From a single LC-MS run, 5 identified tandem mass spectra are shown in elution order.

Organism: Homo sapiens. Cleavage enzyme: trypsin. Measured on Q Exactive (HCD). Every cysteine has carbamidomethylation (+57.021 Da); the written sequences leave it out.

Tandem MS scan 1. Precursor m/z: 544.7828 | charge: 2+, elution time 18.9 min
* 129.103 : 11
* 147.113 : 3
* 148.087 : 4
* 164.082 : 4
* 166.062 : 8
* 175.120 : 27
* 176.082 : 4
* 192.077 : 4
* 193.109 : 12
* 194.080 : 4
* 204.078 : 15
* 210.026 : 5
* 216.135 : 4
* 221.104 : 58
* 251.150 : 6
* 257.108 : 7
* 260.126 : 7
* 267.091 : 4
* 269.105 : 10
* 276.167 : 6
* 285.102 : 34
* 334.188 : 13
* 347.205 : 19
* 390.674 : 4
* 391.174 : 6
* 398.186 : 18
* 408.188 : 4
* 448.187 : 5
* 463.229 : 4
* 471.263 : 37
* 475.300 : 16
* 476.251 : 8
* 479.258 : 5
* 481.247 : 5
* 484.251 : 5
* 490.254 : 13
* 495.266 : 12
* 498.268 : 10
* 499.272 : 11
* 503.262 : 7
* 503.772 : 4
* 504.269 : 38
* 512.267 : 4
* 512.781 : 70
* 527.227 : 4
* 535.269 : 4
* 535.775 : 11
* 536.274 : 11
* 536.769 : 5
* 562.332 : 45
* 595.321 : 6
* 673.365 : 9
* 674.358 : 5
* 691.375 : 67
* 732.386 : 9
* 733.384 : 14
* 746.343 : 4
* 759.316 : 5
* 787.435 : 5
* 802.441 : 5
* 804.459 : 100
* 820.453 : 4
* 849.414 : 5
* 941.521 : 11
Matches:
#1 M(ox)HLESKATR	99%
PTMs: oxidation on M1; Error: +6.1 ppm; Organism: Homo sapiens
Fragment assignments: {"y1": 175.120, "int SK": 216.135, "b2-CH4SO": 221.104, "int HL": 251.150, "a2": 257.108, "b2-H2O": 267.091, "y2": 276.167, "b2": 285.102, "b3-CH4SO": 334.188, "y3": 347.205, "b3": 398.186, "b4-CH4SO": 463.229, "y8²⁺": 471.263, "y4": 475.300, "prec-CH4SO²⁺": 512.781, "b4": 527.227, "prec-H2O²⁺": 535.775, "prec-H2O²⁺ M+1": 536.274, "y5": 562.332, "y6-H2O": 673.365, "y6": 691.375, "y7-NH3": 787.435, "y7": 804.459, "y8": 941.521}

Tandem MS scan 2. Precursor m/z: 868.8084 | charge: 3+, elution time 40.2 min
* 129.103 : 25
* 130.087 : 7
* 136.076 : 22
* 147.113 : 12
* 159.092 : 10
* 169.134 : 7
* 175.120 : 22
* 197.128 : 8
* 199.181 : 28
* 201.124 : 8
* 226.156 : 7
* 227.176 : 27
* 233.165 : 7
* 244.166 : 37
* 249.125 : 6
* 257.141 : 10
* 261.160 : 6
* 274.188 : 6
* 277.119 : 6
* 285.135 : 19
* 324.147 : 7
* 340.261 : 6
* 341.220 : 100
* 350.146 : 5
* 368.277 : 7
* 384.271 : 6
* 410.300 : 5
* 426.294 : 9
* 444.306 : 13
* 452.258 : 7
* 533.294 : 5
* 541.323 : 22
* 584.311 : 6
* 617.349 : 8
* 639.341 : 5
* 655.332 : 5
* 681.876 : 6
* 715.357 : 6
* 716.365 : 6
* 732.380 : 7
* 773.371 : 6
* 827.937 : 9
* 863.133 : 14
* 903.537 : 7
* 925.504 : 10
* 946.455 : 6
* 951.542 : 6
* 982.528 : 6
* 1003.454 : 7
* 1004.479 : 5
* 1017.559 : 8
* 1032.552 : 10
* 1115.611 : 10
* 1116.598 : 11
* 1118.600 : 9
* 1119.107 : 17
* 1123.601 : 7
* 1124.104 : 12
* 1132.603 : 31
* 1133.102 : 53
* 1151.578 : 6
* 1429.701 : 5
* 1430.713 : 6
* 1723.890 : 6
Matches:
#1 RLRDKQWHLEGSFPVLATEPPK	90%
PTMs: none; Error: +2.4 ppm; Organism: Homo sapiens
Fragment assignments: {"y1-H2O": 129.103, "y1-NH3": 130.087, "y1": 147.113, "immonium W": 159.092, "int PV-CO": 169.134, "int PV": 197.128, "y2-H2O": 226.156, "y2": 244.166, "int WH": 324.147, "y3": 341.220, "b3": 426.294, "b4": 541.323, "b9²⁺": 617.349, "b10²⁺": 681.876, "prec-NH3³⁺": 863.133, "b15²⁺": 925.504, "b17²⁺": 1017.559, "y18²⁺": 1032.552, "b19-H2O²⁺": 1123.601, "b19-H2O²⁺ M+1": 1124.104, "b19²⁺": 1132.603, "b19²⁺ M+1": 1133.102}

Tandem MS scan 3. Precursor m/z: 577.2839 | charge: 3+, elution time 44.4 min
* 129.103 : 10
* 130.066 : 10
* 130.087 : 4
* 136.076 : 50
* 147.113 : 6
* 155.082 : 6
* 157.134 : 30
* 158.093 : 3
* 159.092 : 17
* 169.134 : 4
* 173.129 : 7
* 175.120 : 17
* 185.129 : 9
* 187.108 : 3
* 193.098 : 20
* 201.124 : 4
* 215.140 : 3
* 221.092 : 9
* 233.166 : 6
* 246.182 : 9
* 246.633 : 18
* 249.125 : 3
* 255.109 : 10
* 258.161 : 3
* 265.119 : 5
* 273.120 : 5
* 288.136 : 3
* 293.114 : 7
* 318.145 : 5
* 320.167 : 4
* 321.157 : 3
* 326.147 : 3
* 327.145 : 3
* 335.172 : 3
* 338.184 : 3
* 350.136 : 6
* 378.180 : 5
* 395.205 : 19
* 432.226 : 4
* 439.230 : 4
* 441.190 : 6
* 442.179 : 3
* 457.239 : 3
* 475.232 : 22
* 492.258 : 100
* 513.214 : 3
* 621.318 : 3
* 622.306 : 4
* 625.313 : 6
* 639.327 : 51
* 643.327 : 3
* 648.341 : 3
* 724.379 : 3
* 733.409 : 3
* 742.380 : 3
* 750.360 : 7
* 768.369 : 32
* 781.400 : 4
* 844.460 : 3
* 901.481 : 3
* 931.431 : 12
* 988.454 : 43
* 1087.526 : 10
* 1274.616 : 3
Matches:
#1 AINGTWVGYEFPGYR	99%
PTMs: none; Error: +2.2 ppm; Organism: Homo sapiens
Fragment assignments: {"immonium Y": 136.076, "int PG": 155.082, "a2": 157.134, "y1-NH3": 158.093, "immonium W": 159.092, "y1": 175.120, "b2": 185.129, "int GY-CO": 193.098, "int GY": 221.092, "y4²⁺": 246.633, "int NGT-H2O": 255.109, "int YE-CO": 265.119, "int NGT": 273.120, "int TW": 288.136, "int YE": 293.114, "int PGY": 318.145, "y5²⁺": 320.167, "y2-NH3": 321.157, "y2": 338.184, "int GYE": 350.136, "y3-NH3": 378.180, "y3": 395.205, "b5-H2O": 439.230, "b5": 457.239, "y4-NH3": 475.232, "y4": 492.258, "y5-NH3": 622.306, "b6-H2O": 625.313, "y5": 639.327, "b6": 643.327, "b7-H2O": 724.379, "y6-H2O": 750.360, "y6": 768.369, "b8-H2O": 781.400, "y7": 931.431, "y8": 988.454, "y9": 1087.526}

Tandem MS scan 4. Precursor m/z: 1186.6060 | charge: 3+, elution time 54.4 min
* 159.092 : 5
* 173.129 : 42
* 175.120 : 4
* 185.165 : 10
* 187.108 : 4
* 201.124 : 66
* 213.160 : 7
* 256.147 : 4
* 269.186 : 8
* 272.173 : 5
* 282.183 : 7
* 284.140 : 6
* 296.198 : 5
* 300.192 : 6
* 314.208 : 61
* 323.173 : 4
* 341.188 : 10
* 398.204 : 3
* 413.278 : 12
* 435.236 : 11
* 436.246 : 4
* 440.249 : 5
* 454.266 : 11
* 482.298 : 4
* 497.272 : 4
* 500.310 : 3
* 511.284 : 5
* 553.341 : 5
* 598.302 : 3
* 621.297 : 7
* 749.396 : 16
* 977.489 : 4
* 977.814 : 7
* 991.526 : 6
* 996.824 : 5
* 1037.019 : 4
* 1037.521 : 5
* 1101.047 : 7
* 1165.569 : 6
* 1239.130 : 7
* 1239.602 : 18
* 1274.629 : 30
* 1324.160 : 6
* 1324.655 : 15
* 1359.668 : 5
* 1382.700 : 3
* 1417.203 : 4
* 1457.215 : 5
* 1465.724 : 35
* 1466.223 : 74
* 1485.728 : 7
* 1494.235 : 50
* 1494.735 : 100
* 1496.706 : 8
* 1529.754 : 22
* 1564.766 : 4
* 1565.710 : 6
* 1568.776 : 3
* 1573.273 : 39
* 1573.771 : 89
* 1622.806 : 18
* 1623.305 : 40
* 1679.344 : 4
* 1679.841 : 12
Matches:
#1 SIIVSAGPWVAFEQSNFRGEMFILEKGEYPR	99%
PTMs: none; Error: +4.2 ppm; Organism: Homo sapiens
Fragment assignments: {"immonium W": 159.092, "a2": 173.129, "y1": 175.120, "int IV-CO": 185.165, "int VS": 187.108, "b2": 201.124, "int IV": 213.160, "int PW-CO": 256.147, "y2": 272.173, "int IVS-H2O": 282.183, "int PW": 284.140, "b3-H2O": 296.198, "int IVS": 300.192, "b3": 314.208, "b4": 413.278, "y3": 435.236, "b5-H2O": 482.298, "b5": 500.310, "b6-H2O": 553.341, "y5": 621.297, "y6": 749.396, "y8": 991.526, "y17²⁺": 1037.019, "y17²⁺ M+1": 1037.521, "y18²⁺": 1101.047, "y19²⁺": 1165.569, "y21²⁺": 1274.629, "y22²⁺": 1324.160, "y22²⁺ M+1": 1324.655, "y23²⁺": 1417.203, "y24-NH3²⁺": 1457.215, "y24²⁺": 1465.724, "y24²⁺ M+1": 1466.223, "y25-NH3²⁺": 1485.728, "y25²⁺": 1494.235, "y12-NH3": 1494.735, "y26²⁺": 1529.754, "y27-NH3²⁺": 1564.766, "y13": 1568.776, "y27²⁺": 1573.273, "y27²⁺ M+1": 1573.771, "y28²⁺": 1622.806, "y28²⁺ M+1": 1623.305, "y29²⁺": 1679.344, "y29²⁺ M+1": 1679.841}

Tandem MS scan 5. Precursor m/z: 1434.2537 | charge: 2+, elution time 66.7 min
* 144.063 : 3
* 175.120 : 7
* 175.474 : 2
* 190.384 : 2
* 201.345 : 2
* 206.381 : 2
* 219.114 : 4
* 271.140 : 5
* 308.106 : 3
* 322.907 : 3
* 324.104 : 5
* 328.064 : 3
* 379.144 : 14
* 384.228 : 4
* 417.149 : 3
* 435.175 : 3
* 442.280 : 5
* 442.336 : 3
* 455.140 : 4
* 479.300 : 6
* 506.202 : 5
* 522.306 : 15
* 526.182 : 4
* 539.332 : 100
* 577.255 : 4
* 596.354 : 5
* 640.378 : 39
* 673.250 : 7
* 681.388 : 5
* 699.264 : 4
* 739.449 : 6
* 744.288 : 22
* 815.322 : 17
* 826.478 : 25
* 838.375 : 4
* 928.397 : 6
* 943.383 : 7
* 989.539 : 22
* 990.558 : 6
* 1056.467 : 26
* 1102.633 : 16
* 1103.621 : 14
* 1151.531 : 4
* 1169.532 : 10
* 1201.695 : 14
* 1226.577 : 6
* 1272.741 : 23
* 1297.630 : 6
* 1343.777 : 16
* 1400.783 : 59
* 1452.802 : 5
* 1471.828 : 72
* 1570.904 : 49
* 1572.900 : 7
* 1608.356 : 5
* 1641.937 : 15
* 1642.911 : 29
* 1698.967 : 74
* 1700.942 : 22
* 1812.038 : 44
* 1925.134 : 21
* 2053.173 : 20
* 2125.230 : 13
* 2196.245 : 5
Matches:
#1 AFCYMAAQLLGAVAGAAVLYSVTPPAVR	99%
PTMs: only the fixed ones; Error: +1.9 ppm; Organism: Homo sapiens
Fragment assignments: {"y1": 175.120, "b2": 219.114, "int AAQ": 271.140, "int FC": 308.106, "int CY": 324.104, "b3": 379.144, "int AAQL": 384.228, "y4": 442.280, "int CYM": 455.140, "y5-NH3": 522.306, "int CYMA": 526.182, "y5": 539.332, "y6": 640.378, "b5": 673.250, "y7": 739.449, "b6": 744.288, "b7": 815.322, "y8": 826.478, "b8": 943.383, "y9": 989.539, "b9": 1056.467, "y10": 1102.633, "b10-H2O": 1151.531, "y11": 1201.695, "b11": 1226.577, "y12": 1272.741, "b12": 1297.630, "y13": 1343.777, "y14": 1400.783, "y15": 1471.828, "y16": 1570.904, "y17": 1641.937, "y18": 1698.967, "y19": 1812.038, "y20": 1925.134, "y21": 2053.173}